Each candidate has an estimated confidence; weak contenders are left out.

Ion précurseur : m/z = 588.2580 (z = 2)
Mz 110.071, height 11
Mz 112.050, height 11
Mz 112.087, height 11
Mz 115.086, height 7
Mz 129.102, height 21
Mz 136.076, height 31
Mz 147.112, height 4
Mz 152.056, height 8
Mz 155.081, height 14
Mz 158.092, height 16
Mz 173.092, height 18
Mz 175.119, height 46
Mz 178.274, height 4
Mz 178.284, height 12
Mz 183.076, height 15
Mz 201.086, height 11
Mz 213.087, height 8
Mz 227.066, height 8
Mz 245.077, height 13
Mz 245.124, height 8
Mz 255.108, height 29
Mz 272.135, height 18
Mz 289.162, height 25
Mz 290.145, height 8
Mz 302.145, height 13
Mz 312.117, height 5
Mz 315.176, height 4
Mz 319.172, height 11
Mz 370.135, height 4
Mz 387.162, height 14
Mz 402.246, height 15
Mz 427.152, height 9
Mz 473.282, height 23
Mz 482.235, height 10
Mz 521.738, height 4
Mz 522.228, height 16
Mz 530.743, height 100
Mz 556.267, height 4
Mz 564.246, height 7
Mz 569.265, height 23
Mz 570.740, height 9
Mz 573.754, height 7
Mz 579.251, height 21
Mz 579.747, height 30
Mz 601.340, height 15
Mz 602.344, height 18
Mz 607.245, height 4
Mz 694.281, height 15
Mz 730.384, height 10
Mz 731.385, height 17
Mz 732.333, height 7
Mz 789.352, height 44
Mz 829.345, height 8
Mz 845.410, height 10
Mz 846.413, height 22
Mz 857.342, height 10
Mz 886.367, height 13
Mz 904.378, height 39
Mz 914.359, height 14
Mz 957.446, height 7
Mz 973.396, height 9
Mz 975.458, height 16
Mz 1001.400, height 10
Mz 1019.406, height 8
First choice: DRDGYSYGSR
Chance of being right: 99%
Mods: none | Formula: C48H70N16O19 | Calculated mass: 1174.5003 Da | Precursor mass error: +1.0 ppm | Intensity explained: 60% | Protein: Serine/arginine-rich splicing factor 6 (Srsf6, Q3TWW8) | Location: 76-85 | Protein's organism: Mus musculus
Fragment annotation: 112.09 -> imm(R-NH3), 136.08 -> imm(Y), 158.09 -> y1-NH3, 175.12 -> y1, 245.12 -> y2-NH3, 255.11 -> b2-NH3, 272.14 -> b2, 302.15 -> y3-NH3, 319.17 -> y3, 370.14 -> b3-NH3, 387.16 -> b3, 427.15 -> b4-NH3, 482.24 -> y4, 521.74 -> y9-H2O²⁺, 522.23 -> y9-NH3²⁺, 530.74 -> y9²⁺, 569.27 -> y5, 579.25 -> parent-H2O²⁺, 579.75 -> parent-NH3²⁺, 607.25 -> b5, 694.28 -> b6, 732.33 -> y6, 789.35 -> y7, 829.35 -> a7, 857.34 -> b7, 886.37 -> y8-H2O, 904.38 -> y8, 914.36 -> b8, 973.40 -> a9, 1001.40 -> b9

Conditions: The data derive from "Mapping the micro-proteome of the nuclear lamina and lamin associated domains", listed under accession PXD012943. Source species: Mus musculus. Nuclei isolated, lysed in urea, trypsin digested, biotinylated peptides enriched with anti-biotin antibody (BioSITe), C18 desalted; nanoLC-MS/MS on Orbitrap Fusion Lumos, 95 min gradient, HCD. Enzymatic digestion was performed using trypsin. Fragmented using HCD.